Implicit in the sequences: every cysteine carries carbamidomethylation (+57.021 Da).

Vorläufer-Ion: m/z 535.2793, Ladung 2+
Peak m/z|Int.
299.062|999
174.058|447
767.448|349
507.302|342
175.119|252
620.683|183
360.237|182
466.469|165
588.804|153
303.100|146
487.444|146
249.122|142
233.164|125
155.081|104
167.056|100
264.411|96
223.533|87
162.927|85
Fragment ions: b1 = 174.06, y1 = 175.12, b2 = 303.10, y3 = 360.24, y4 = 507.30, y6 = 767.45
Best candidate: [Acetyl]-MEFLFGKR, probability 99%
Modifications: acetylation on the N-terminus | Elemental formula: C50H76N12O12S | Theoretical neutral mass: 1068.5426 Da | Mass error: +1.3 ppm | Matched intensity: 42% | Cleavages seen: 5 of 7 | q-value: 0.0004 | Residues whose order the peaks leave open: F3-L4, G6-K7

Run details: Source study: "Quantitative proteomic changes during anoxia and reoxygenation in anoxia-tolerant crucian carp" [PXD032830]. The sample: organism: Carassius carassius. The peptides come from proteins digested with trypsin. Acquisition instrument: Q Exactive.